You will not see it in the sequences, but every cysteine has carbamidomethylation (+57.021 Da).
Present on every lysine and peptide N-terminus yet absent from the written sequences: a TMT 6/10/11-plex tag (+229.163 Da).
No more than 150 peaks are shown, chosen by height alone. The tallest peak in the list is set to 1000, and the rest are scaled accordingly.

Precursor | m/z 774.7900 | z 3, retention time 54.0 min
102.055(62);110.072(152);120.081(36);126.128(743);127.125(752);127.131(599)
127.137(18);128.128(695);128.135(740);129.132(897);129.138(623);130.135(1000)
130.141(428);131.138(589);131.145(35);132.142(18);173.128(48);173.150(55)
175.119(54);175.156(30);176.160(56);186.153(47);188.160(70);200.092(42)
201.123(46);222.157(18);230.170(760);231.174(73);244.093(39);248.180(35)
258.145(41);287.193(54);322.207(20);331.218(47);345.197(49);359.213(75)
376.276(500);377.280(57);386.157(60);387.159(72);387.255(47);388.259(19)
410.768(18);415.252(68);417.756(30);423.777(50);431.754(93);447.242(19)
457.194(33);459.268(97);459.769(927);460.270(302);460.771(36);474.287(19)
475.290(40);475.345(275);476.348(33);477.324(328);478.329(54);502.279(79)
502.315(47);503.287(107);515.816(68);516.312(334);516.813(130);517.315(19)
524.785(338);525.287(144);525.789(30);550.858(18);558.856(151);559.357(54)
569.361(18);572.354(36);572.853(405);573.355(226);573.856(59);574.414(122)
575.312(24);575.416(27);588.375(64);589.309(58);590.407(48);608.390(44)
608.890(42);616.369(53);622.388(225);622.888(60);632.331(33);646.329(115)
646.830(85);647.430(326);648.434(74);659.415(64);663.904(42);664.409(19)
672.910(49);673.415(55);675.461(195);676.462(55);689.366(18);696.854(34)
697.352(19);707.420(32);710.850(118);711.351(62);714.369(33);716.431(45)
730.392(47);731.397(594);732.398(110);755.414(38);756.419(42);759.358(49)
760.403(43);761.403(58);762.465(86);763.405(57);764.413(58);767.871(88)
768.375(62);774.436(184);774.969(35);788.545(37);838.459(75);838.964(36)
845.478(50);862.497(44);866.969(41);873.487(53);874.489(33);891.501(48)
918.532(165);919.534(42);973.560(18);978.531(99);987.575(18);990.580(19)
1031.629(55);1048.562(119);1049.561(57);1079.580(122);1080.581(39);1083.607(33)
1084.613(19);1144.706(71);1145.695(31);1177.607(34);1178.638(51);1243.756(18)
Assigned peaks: y1 +K = 376.28, y2 +T = 477.32, y3 +I = 590.41, y4 +G = 647.43, y5 +D = 762.47, y6 +E = 891.50, y7 +S = 978.53, y8 +T = 1079.58, y9 +V = 1178.64, b1 +E = 359.21, b4 +SKD = 918.53, b4^2 = 459.77, b5^2 +I = 516.31, b6 +L = 1144.71, b6^2 = 572.85, b7 +V = 1243.76, b7^2 = 622.39, b8^2 +T = 672.91, b9^2 +S = 716.43, b11^2 +ED = 838.46, b12^2 +G = 866.97, y3-17^2 = 287.19, y6-18 = 873.49, y14-18^2 = 973.56, b8-18^2 = 663.90, b9-18^2 = 707.42, a1 = 331.22, internal-VT-28 = 173.13, internal-VT = 201.12, imm(E) = 102.06, tag ion = 230.17, reporter ion = 126.13, reporter ion = 127.13, reporter ion = 127.13, reporter ion = 127.14, reporter ion = 128.13, reporter ion = 128.14, reporter ion = 129.13, reporter ion = 129.14, reporter ion = 130.14, reporter ion = 130.14, reporter ion = 131.14, reporter ion = 131.15, reporter ion 13C = 132.14, tag ion 13C = 231.17, y1 13C = 377.28, b4^2 13C = 460.27, b4^2 13C2 = 460.77, y2 13C = 478.33, b5^2 13C = 516.81, b5^2 13C2 = 517.32, b6^2 13C = 573.36, b6^2 13C2 = 573.86, b7^2 13C = 622.89, y4 13C = 648.43, b8-18^2 13C = 664.41, b8^2 13C = 673.42, b11^2 13C = 838.96, y6-18 13C = 874.49, b4 13C = 919.53, y8 13C = 1080.58
First choice: ESKDILVTSEDGITK [99%]
Elemental formula: C93[13C]12H179N20[15N]3O34
Monoisotopic mass: 2321.3298 Da
Error: +7.9 ppm
Bonds covered: 12 of 14
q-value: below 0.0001
Likely co-fragmented peptide: RVTFEADENENITVVK, 3+, precursor 774.76. Ions: y2 = 475.35, y3 = 574.41, y4 = 675.46, y5 = 788.55, b5 = 862.50, y7 = 1031.63, b7 = 1048.56, b8 = 1177.61

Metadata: Material from Mus musculus was analysed. Digestion protease: trypsin. Acquisition instrument: Q Exactive HF.